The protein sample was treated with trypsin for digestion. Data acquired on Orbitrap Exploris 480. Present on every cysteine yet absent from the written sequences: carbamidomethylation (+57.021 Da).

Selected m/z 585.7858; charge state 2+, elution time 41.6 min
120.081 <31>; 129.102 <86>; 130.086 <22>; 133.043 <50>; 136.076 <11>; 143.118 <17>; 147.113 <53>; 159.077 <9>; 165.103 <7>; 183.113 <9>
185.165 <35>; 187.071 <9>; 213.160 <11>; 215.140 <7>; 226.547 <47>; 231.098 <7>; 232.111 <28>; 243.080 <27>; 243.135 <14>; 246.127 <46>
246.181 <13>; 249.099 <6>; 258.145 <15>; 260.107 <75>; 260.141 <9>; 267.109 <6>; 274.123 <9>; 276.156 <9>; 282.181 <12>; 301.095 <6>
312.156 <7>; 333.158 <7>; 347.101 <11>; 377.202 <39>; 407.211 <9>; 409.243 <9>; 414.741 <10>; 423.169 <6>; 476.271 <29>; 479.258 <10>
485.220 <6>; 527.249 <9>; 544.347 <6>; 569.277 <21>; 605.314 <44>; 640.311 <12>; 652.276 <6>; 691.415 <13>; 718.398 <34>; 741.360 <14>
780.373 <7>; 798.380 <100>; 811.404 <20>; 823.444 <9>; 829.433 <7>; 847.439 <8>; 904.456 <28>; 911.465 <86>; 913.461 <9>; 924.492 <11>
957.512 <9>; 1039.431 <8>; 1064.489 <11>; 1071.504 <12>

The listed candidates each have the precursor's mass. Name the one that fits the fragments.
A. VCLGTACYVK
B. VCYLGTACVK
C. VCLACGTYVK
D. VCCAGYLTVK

Answer: A
Matched fragment ions of the b and y series: 10 for A, 6 for B, 7 for C and 5 for D.

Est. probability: 99%
Ions assigned:
798.380 → y7
911.465 → y8
129.102 → y1-H2O
260.107 → b2
147.113 → y1
133.043 → imm. C(cam)
232.111 → a2
130.086 → y1-NH3
569.277 → y4
741.360 → y6
246.181 → y2
640.311 → y5
1071.504 → y9
136.076 → imm. Y
409.243 → y3
527.249 → y9-H2O 2+
780.373 → y7-H2O
423.169 → int(CYV)
Likely interfering peptide: MKFQGTCGEIEVTEK, 3+, precursor 586.28. Ions: b2 260.141, y2 276.156, y3 377.202, b3 407.211, y4 476.271, y5 605.314, y6 718.398, y7 847.439, y8 904.456, b9 1039.431, y9 1064.489